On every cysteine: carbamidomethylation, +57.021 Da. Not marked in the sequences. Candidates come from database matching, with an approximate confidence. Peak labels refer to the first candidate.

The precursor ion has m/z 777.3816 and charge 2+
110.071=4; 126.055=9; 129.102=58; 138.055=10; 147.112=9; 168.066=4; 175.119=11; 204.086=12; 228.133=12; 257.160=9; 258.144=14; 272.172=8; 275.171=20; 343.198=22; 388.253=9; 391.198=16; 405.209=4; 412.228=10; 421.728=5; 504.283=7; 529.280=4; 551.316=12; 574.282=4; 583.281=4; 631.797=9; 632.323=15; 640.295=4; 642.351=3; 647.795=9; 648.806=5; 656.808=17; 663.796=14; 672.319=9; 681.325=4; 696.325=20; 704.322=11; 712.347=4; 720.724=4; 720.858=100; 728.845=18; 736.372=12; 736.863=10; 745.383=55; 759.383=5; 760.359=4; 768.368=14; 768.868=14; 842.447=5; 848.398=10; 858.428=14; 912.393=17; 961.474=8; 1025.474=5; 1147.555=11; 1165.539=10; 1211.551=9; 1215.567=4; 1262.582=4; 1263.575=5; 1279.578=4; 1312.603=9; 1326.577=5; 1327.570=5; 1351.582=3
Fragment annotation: {"110.071": "Imm-H", "129.102": "y1-H2O", "147.112": "y1", "257.160": "y2-H2O", "258.144": "y2-NH3", "275.171": "y2", "343.198": "b3", "412.228": "y3", "529.280": "b4", "631.797": "y10-CH4SO++", "632.323": "y5-CH4SO", "640.295": "b10++", "642.351": "b5", "663.796": "y10++", "696.325": "y5", "704.322": "b11++", "768.368": "parent-H2O++", "768.868": "parent-NH3++", "848.398": "y7-CH4SO", "858.428": "b7", "912.393": "y7", "961.474": "y8-CH4SO", "1025.474": "y8", "1147.555": "y9-CH4SO", "1211.551": "y9", "1262.582": "y10-CH4SO", "1263.575": "y10-CH4SO 13C", "1279.578": "b10", "1326.577": "y10", "1327.570": "y10 13C"}
Candidates, best first:
  KVDWLTDHM[+15.9949]HQK (confidence 0.99)
Mods: oxidation on M9
Calculated monoisotopic mass: 1552.7456 Da
Matched intensity: 46%
Bonds covered: 8 of 11
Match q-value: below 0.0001
Neutral mass: 1552.749 Da

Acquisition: The material is from Nasonia vitripennis. The enzyme used for digestion was trypsin. Data were collected on Q Exactive HF.